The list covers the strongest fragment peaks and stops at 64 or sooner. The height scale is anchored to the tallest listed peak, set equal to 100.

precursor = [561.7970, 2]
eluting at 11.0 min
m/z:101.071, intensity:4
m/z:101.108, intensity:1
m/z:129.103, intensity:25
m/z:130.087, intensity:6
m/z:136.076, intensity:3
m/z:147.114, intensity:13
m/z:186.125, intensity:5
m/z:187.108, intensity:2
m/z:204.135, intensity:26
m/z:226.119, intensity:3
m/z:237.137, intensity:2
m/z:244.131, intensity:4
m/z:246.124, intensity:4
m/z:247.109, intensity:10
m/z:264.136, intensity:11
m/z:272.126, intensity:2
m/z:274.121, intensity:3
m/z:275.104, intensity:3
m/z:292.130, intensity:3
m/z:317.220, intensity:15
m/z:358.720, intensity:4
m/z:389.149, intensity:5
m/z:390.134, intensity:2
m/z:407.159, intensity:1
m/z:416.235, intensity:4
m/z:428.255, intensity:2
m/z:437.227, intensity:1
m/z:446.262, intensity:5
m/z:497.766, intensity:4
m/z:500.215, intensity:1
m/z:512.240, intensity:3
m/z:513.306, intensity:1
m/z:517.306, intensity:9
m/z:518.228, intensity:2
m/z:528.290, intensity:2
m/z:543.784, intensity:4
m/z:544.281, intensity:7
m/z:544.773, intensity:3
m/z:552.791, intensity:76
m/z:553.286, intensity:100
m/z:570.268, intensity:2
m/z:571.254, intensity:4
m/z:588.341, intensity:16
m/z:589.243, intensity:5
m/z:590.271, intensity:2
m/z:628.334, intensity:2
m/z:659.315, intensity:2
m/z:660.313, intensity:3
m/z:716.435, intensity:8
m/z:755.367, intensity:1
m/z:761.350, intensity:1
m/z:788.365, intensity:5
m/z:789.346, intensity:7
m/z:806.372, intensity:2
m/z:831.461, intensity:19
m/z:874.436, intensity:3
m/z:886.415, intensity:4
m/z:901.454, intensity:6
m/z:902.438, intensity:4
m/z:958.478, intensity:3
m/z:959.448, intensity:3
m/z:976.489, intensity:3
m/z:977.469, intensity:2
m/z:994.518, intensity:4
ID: QYDKAAELGK
Probability correct: 0.99
Not ruled out: none
Theoretical neutral mass: 1121.5717 Da | Precursor error: +6.9 ppm | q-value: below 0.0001 | Neutral mass: 1121.579 Da
Peak annotations:
m/z:101.071, intensity:4, ann:a1
m/z:101.108, intensity:1, ann:imm(K)
m/z:129.103, intensity:25, ann:y1-H2O
m/z:130.087, intensity:6, ann:y1-NH3
m/z:136.076, intensity:3, ann:imm(Y)
m/z:147.114, intensity:13, ann:y1
m/z:186.125, intensity:5, ann:y2-H2O
m/z:187.108, intensity:2, ann:y2-NH3
m/z:204.135, intensity:26, ann:y2
m/z:226.119, intensity:3, ann:?
m/z:237.137, intensity:2, ann:?
m/z:244.131, intensity:4, ann:internal DK
m/z:246.124, intensity:4, ann:?
m/z:247.109, intensity:10, ann:?
m/z:264.136, intensity:11, ann:a2
m/z:272.126, intensity:2, ann:internal AAE
m/z:274.121, intensity:3, ann:b2-H2O
m/z:275.104, intensity:3, ann:b2-NH3
m/z:292.130, intensity:3, ann:b2
m/z:317.220, intensity:15, ann:y3
m/z:358.720, intensity:4, ann:y7++
m/z:389.149, intensity:5, ann:b3-H2O
m/z:390.134, intensity:2, ann:b3-NH3
m/z:407.159, intensity:1, ann:b3
m/z:416.235, intensity:4, ann:y8++
m/z:428.255, intensity:2, ann:y4-H2O
m/z:437.227, intensity:1, ann:?
m/z:446.262, intensity:5, ann:y4
m/z:497.766, intensity:4, ann:y9++
m/z:500.215, intensity:1, ann:?
m/z:512.240, intensity:3, ann:?
m/z:513.306, intensity:1, ann:?
m/z:517.306, intensity:9, ann:y5
m/z:518.228, intensity:2, ann:b4-NH3
m/z:528.290, intensity:2, ann:?
m/z:543.784, intensity:4, ann:?
m/z:544.281, intensity:7, ann:?
m/z:544.773, intensity:3, ann:?
m/z:552.791, intensity:76, ann:prec-H2O++
m/z:553.286, intensity:100, ann:prec-NH3++
m/z:570.268, intensity:2, ann:?
m/z:571.254, intensity:4, ann:?
m/z:588.341, intensity:16, ann:y6
m/z:589.243, intensity:5, ann:?
m/z:590.271, intensity:2, ann:?
m/z:628.334, intensity:2, ann:?
m/z:659.315, intensity:2, ann:b6-H2O
m/z:660.313, intensity:3, ann:?
m/z:716.435, intensity:8, ann:y7
m/z:755.367, intensity:1, ann:?
m/z:761.350, intensity:1, ann:?
m/z:788.365, intensity:5, ann:b7-H2O
m/z:789.346, intensity:7, ann:b7-NH3
m/z:806.372, intensity:2, ann:b7
m/z:831.461, intensity:19, ann:y8
m/z:874.436, intensity:3, ann:?
m/z:886.415, intensity:4, ann:?
m/z:901.454, intensity:6, ann:b8-H2O
m/z:902.438, intensity:4, ann:b8-NH3
m/z:958.478, intensity:3, ann:b9-H2O
m/z:959.448, intensity:3, ann:b9-NH3
m/z:976.489, intensity:3, ann:b9
m/z:977.469, intensity:2, ann:?
m/z:994.518, intensity:4, ann:y9

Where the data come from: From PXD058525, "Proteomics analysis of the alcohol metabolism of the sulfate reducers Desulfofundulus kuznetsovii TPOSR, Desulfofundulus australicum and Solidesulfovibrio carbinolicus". Sample conditions: material: cells; genotype: wild type; treatment: electron donor: methanol; dose: 20 mM; medium: sulfate basal medium with cobalt and vitamin B12; time: mid-exponential phase. The proteins underwent trypsin digestion. Which instrument and fragmentation? Orbitrap Exploris 480 and HCD.